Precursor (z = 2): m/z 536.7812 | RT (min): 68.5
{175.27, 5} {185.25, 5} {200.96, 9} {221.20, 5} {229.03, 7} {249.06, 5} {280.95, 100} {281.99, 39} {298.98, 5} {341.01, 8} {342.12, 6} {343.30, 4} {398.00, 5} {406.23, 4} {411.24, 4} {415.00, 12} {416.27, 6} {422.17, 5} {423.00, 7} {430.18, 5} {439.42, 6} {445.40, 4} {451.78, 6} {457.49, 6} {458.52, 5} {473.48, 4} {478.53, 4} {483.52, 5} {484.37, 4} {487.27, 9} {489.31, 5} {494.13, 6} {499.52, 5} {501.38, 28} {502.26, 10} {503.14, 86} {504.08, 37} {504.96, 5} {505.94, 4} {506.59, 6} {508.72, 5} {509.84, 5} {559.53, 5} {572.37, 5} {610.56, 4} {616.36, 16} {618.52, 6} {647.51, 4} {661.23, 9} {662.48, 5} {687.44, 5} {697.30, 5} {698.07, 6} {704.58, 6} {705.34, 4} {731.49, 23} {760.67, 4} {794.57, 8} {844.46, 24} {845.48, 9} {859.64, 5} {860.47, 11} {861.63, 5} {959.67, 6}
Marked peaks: y(5) (501.38) | y(6) +D (616.36) | y(7) +D (731.49) | y(8) +L (844.46) | y(9) +D (959.67) | b(4) (457.49) | b(5) +D (572.37) | b(4)-H2O (439.42) | a(2) (200.96) | y(5) isotope (502.26) | y(8) isotope (845.48)
Potential peptides:
#1 LDLDDPSAVK, 0.35
#2 IGK(carb)DGAFHGK, 0.30
#3 (carb)-IGKDGAFHGK, 0.05
#4 anything else, 0.30
Measured neutral mass: 1071.548 Da

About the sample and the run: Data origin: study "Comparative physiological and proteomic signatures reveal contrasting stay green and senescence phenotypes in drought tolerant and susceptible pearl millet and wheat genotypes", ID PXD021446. The study covers Triticum aestivum and [Pennisetum] glaucum subsp. monodii. The sample: extract: total protein, SDS-PAGE pre-fractionated, in-gel tryptic digest. The digesting enzyme was trypsin. Note that the data were acquired on LTQ Orbitrap Elite with CID fragmentation. Fragment masses are of low resolution, good to about 0.5 m/z.